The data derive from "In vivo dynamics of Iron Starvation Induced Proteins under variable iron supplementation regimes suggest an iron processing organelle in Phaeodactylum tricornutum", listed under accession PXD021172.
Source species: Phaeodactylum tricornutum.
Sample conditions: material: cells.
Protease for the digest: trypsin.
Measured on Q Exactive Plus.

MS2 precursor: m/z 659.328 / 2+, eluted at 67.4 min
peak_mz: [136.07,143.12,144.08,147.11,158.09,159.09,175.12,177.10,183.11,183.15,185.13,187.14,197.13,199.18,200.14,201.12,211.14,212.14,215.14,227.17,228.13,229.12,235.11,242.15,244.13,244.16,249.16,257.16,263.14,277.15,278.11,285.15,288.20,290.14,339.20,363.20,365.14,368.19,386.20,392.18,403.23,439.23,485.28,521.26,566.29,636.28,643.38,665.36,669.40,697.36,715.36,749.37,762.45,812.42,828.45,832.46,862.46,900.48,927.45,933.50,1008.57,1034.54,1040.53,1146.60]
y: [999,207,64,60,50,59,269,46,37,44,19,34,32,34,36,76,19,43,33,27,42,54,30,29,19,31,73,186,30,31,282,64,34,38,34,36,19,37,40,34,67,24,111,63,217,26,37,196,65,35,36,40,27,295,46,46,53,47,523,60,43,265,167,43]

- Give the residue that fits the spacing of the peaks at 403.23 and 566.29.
  The gap is 163.06, which matches tyrosine (Y), residue mass 163.06.

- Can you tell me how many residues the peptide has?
  11 residues in total.

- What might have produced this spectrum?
  GGYLDFVYLDR
Match probability: 99%

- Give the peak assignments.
  Y immonium at 136.07 | y(7) at 927.45 | y(6) at 812.42 | b(3) at 278.11 | y(1) at 175.12 | y(4) at 566.29 | y(5) at 665.36 | y(8) at 1040.53 | int(LD-CO) at 201.12 | int(YL-CO) at 249.16 | y(3) at 403.23 | int(LD) at 229.12 | y(1)-NH3 at 158.09 | y(3)-NH3 at 386.20 | y(2) at 290.14 | int(YLD) at 392.18 | int(YL) at 277.15 | int(VY) at 263.14

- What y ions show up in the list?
  y1, y2, y3, y4, y5, y6, y7 and y8.